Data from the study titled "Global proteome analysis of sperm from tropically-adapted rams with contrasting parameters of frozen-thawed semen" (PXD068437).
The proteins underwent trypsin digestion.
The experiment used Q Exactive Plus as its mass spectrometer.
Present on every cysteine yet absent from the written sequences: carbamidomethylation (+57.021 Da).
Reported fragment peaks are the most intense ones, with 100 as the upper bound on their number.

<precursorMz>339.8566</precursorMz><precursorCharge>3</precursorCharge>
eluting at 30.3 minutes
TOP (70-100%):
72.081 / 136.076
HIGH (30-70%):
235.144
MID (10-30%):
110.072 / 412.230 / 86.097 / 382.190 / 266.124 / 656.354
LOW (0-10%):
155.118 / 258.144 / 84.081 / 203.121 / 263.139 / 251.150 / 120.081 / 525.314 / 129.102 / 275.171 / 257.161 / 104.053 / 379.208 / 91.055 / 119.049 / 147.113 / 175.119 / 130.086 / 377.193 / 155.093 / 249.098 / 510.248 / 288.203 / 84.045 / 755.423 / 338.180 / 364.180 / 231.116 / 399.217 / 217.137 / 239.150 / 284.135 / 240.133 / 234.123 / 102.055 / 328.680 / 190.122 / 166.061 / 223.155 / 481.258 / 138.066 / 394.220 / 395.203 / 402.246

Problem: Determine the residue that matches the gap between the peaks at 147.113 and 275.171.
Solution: The gap amounts to 128.058; the matching residue is glutamine (Q) at residue mass 128.059.

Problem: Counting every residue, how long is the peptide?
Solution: Length: 8 residues.

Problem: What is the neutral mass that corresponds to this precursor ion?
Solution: The expression (m/z − 1.00728) × 3 evaluates to 1016.548 Da.

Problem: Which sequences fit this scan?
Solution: VYVMLHQK, probability 0.99

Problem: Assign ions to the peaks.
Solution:
imm V 72.081
imm Q-NH3 84.045
imm K-NH3 84.081
imm L/I 86.097
imm M 104.053
imm H 110.072
y1-H2O+ 129.102
y1-NH3+ 130.086
imm Y 136.076
y1+ 147.113
VM-CO internal 203.121
LH-CO internal 223.155
VM internal 231.116
a2+ 235.144
LH internal 251.150
y2-H2O+ 257.161
y2-NH3+ 258.144
b2+ 263.139
HQ internal 266.124
y2+ 275.171
y5++ 328.680
LHQ internal 379.208
MLH internal 382.190
y3-H2O+ 394.220
y3-NH3+ 395.203
y3+ 412.230
VMLH internal 481.258
MLHQ internal 510.248
y4+ 525.314
y5+ 656.354
y6+ 755.423